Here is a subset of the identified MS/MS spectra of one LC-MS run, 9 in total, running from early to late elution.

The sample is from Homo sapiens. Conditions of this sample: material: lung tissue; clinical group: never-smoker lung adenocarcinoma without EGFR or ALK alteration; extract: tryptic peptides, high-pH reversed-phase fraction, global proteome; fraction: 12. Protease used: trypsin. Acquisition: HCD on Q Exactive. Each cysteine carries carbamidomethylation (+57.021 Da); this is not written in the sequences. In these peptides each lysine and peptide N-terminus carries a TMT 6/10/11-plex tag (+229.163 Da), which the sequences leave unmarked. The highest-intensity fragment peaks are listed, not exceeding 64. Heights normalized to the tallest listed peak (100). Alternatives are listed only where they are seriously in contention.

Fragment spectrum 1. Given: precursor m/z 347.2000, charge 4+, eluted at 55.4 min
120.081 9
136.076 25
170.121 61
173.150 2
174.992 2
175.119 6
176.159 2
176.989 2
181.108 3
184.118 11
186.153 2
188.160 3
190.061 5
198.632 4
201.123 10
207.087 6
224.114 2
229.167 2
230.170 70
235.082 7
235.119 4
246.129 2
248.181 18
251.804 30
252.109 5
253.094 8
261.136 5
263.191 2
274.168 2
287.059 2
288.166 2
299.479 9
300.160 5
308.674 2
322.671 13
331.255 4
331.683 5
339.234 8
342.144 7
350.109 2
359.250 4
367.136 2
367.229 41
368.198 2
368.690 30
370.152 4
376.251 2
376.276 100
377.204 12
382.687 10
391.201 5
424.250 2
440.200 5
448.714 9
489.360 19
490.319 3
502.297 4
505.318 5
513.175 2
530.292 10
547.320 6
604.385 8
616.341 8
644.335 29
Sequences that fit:
  HYNHDLK isolated at M+1: firm
Monoisotopic mass: 1383.7665 Da
Neutral mass: 1384.771 Da (M+1 peak)
Peak annotations: 376.276 = y1, 230.170 = cleaved tag, 367.229 = b1, 644.335 = b3, 136.076 = imm(Y), 489.360 = y2, 322.671 = b3^2, 184.118 = b1^2, 530.292 = b2, 382.687 = b4-NH3^2, 448.714 = b5^2, 299.479 = b5^3, 616.341 = a3, 604.385 = y3, 253.094 = int HD, 339.234 = a1, 261.136 = b4^3, 391.201 = b4^2, 440.200 = b5-NH3^2, 252.109 = int NH, 359.250 = y1-NH3, 502.297 = a2, 224.114 = int NH-CO, 367.136 = int NHD

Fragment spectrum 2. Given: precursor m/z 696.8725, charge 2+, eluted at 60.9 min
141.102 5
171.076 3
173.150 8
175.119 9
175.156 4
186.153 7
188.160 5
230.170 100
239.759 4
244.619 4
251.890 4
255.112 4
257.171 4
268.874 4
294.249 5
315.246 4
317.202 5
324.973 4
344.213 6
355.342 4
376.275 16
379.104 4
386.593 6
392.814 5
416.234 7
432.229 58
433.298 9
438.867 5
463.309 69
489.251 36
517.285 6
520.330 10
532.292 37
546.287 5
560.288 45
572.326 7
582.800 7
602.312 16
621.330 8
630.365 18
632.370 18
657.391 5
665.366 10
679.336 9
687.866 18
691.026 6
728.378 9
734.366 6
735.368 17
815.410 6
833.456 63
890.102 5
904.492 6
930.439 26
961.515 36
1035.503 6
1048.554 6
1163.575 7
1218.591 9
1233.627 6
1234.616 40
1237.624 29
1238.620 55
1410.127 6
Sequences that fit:
  SDGAPASDSK: firm
Monoisotopic mass: 1391.7298 Da
Neutral mass: 1391.730 Da
Peak annotations: 230.170 = cleaved tag, 463.309 = y2, 833.456 = y6, 432.229 = b2, 560.288 = b4, 532.292 = a4, 961.515 = y8, 489.251 = b3, 930.439 = b8, 687.866 = precursor-H2O^2, 376.275 = y1, 665.366 = y4, 728.378 = b6, 904.492 = y7, 815.410 = b7, 317.202 = b1

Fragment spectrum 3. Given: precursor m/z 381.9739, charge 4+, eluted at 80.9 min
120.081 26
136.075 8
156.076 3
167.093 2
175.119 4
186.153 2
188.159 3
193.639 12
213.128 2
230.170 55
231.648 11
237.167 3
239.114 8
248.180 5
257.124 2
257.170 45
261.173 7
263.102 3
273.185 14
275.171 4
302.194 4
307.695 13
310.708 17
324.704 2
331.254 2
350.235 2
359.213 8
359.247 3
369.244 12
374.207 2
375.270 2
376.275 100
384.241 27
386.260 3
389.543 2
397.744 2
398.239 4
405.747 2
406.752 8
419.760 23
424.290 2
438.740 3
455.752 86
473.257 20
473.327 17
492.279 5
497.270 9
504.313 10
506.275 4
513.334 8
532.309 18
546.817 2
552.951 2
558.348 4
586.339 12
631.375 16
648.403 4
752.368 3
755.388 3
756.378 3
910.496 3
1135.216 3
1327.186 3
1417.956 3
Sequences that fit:
  RYVFDTHK isolated at M+1: firm
Monoisotopic mass: 1522.8662 Da
Neutral mass: 1523.866 Da (M+1 peak)
Peak annotations: 376.275 = y1, 455.752 = b5^2, 230.170 = cleaved tag, 257.170 = y2^2, 120.081 = imm(F), 532.309 = b2-NH3, 631.375 = b3-NH3, 307.695 = y3^2, 193.639 = b1^2, 497.270 = b6-H2O^2, 136.075 = imm(Y), 239.114 = int TH, 513.334 = y2, 648.403 = b3, 275.171 = b2^2, 398.239 = b4^2, 506.275 = b6^2, 263.102 = int FD, 910.496 = b5, 438.740 = y5^2, 359.247 = y1-NH3, 324.704 = b3^2

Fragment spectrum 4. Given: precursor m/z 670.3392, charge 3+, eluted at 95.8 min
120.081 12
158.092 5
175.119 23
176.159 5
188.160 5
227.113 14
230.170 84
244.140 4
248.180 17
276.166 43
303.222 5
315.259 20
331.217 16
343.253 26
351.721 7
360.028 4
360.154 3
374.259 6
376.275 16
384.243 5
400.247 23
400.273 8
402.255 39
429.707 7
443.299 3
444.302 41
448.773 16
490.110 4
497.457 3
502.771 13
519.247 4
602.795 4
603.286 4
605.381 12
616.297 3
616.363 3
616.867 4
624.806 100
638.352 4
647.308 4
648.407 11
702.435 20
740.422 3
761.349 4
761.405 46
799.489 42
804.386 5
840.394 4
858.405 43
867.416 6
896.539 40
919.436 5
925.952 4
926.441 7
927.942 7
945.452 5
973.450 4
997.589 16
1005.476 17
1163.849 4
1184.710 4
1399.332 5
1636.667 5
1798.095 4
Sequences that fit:
  TAPFDSRFPNQNQ[Deamidated]TR: good
  TAPFDSRFPNQN[Deamidated]QTR: speculative
Monoisotopic mass: 2007.9965 Da
Neutral mass: 2007.996 Da
Peak annotations for the first candidate: 624.806 = y10^2, 230.170 = cleaved tag, 761.405 = b5, 276.166 = y2, 858.405 = y7, 402.255 = b2, 175.119 = y1, 1005.476 = y8, 331.217 = b1, 502.771 = b7^2, 120.081 = imm(F), 429.707 = y7^2, 374.259 = a2, 867.416 = b13^2, 158.092 = y1-NH3, 804.386 = y13^2, 384.243 = b2-H2O, 303.222 = a1, 603.286 = int PFDSR, 244.140 = int SR, 647.308 = y5, 840.394 = y7-H2O, 519.247 = y4, 761.349 = y6, 616.297 = y10-NH3^2, 360.154 = int PFD

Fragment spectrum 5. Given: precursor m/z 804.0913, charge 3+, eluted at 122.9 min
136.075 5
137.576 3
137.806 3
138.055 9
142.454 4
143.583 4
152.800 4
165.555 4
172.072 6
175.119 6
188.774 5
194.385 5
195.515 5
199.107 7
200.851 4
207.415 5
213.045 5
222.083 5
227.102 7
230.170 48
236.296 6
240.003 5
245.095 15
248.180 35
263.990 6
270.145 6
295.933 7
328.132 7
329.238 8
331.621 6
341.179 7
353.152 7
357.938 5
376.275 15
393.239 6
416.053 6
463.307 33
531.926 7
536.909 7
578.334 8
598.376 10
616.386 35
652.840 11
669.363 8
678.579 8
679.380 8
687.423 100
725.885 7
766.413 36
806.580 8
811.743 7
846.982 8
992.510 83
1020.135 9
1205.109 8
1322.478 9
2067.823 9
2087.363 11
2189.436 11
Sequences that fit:
  VSLSAPM[Oxidation]TTNGLPESTDSK isolated at M+1: good
  VSLSAP[Oxidation]MTTNGLPESTDSK isolated at M+1: speculative
Monoisotopic mass: 2408.2511 Da
Neutral mass: 2409.252 Da (M+1 peak)
Peak annotations for the first candidate: 687.423 = b5, 992.510 = y7, 230.170 = cleaved tag, 766.413 = y5, 616.386 = b4, 463.307 = y2, 376.275 = y1, 245.095 = int PM[Oxidation], 598.376 = b4-H2O, 329.238 = b1, 578.334 = y3, 679.380 = y4, 199.107 = int PE-CO, 227.102 = int PE, 172.072 = int NG

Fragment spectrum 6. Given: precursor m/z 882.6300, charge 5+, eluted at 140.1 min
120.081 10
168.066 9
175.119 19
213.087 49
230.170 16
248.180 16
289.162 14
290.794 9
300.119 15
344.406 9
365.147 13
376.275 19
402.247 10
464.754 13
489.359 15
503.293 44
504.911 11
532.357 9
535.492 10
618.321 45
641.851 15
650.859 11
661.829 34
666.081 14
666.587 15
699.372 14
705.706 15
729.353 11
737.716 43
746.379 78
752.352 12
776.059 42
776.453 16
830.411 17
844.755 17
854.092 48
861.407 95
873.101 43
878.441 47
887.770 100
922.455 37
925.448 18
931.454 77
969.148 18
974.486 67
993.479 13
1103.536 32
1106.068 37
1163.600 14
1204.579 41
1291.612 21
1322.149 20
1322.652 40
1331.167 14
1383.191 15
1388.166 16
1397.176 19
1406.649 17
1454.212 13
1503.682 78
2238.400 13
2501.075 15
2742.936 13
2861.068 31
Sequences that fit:
  EQGLRDIASTPHELYRN[Deamidated]DYATMLPDSTEIDQDTINR isolated at M+1: good
Monoisotopic mass: 4407.1128 Da
Neutral mass: 4408.114 Da (M+1 peak)
Peak annotations: 887.770 = b21^3, 861.407 = y7, 746.379 = y6, 1503.682 = y13, 931.454 = b22^3, 974.486 = y8, 213.087 = int PD, 854.092 = b20^3, 618.321 = y5, 503.293 = y4, 737.716 = b17^3, 776.059 = b18^3, 1204.579 = y10, 1322.652 = b21-NH3^2, 1106.068 = b17^2, 1103.536 = y9, 1291.612 = y11, 1322.149 = b21-H2O^2, 175.119 = y1, 969.148 = b23^3, 830.411 = b19^3, 1406.649 = y12, 1388.166 = b22-NH3^2, 230.170 = cleaved tag, 300.119 = int PDS, 641.851 = b10-H2O^2, 1163.600 = b18^2, 1331.167 = b21^2, 289.162 = y2, 699.372 = b11^2, 464.754 = b6^2, 752.352 = y13^2, 729.353 = y6-NH3, 650.859 = b10^2, 402.247 = y3

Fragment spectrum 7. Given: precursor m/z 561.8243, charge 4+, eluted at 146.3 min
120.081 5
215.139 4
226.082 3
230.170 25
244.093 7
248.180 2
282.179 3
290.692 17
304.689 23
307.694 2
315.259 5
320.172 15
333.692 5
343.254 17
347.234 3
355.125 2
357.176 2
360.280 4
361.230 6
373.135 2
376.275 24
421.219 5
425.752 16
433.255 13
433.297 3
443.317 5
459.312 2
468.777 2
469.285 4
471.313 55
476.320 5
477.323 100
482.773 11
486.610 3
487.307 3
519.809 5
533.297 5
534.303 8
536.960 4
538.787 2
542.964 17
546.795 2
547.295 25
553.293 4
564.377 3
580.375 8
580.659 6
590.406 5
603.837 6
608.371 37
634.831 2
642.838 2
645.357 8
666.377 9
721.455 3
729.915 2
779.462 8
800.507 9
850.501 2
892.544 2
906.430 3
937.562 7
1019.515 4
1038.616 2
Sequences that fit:
  LQHLENELTHD[Dehydrated]IITK: good
Monoisotopic mass: 2243.2680 Da
Neutral mass: 2243.268 Da
Peak annotations: 477.323 = y2, 471.313 = b2, 608.371 = b3, 547.295 = b7^2, 230.170 = cleaved tag, 376.275 = y1, 304.689 = b3^2, 343.254 = b1, 425.752 = b5^2, 482.773 = b6^2, 800.507 = y5, 580.375 = a3, 645.357 = b9-H2O^2, 244.093 = int EN, 937.562 = y6, 361.230 = b4^2, 603.837 = b8^2, 315.259 = a1, 590.406 = y3, 443.317 = a2, 519.809 = y7^2, 469.285 = y6^2, 215.139 = int LT, 226.082 = int EN-H2O, 721.455 = b4, 850.501 = b5, 1038.616 = y7, 373.135 = int ENE, 355.125 = int ENE-H2O, 459.312 = y2-H2O, 357.176 = int LEN, 538.787 = b7-NH3^2

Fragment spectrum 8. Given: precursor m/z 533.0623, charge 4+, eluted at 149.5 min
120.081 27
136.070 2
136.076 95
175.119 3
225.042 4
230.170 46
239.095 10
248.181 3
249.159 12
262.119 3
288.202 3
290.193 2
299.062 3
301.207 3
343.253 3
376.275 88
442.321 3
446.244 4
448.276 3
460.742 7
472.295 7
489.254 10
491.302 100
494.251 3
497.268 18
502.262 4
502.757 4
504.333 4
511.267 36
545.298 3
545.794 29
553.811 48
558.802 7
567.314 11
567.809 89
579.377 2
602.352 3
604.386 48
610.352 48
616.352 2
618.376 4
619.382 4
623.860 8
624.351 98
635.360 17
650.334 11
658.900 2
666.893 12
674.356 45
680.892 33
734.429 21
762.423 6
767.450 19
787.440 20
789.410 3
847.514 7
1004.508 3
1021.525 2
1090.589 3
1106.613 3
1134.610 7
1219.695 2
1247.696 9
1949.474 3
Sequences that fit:
  AFSDRNTLIIYLDK isolated at M+2: firm
Monoisotopic mass: 2126.2141 Da
Neutral mass: 2128.220 Da (M+2 peak)
Peak annotations: 491.302 = y2, 624.351 = b9^2, 136.076 = imm(Y), 567.809 = b8^2, 376.275 = y1, 604.386 = y3, 230.170 = cleaved tag, 511.267 = b7^2, 680.892 = b10^2, 120.081 = imm(F), 767.450 = y4, 650.334 = b4, 1247.696 = b9, 460.742 = b6^2, 1134.610 = b8, 558.802 = b8-H2O^2, 762.423 = b11^2, 502.757 = b7-NH3^2, 502.262 = b7-H2O^2, 1106.613 = a8, 448.276 = b2, 301.207 = b1, 1004.508 = b7-NH3, 789.410 = b5-NH3, 1219.695 = a9, 1021.525 = b7

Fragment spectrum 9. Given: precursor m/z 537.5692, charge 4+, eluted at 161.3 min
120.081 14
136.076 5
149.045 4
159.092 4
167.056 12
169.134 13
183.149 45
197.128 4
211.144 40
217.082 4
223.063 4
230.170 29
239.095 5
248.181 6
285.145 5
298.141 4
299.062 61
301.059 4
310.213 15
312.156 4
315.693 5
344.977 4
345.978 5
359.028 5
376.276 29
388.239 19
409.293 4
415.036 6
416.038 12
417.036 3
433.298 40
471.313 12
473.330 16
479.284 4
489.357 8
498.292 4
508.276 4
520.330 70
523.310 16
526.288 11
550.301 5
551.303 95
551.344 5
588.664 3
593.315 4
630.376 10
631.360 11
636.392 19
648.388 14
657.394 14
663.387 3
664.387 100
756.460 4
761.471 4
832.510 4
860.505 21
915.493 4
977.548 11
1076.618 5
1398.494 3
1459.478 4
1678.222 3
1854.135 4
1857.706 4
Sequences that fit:
  GTYIPVPIVSELQSGK isolated at M+1: firm
Monoisotopic mass: 2145.2451 Da
Neutral mass: 2146.248 Da (M+1 peak)
Peak annotations: 664.387 = b4, 551.303 = b3, 520.330 = y3, 183.149 = int IP-CO, 433.298 = y2, 211.144 = int IP, 230.170 = cleaved tag, 376.276 = y1, 860.505 = b6, 388.239 = b2, 636.392 = a4, 523.310 = a3, 310.213 = int IPV, 648.388 = y4, 169.134 = int PV-CO, 631.360 = y4-NH3, 526.288 = int PIVSE, 977.548 = y7, 630.376 = y4-H2O, 315.693 = y4-H2O^2, 1076.618 = y8, 136.076 = imm(Y), 197.128 = int PV, 217.082 = int SE, 832.510 = a6, 761.471 = y5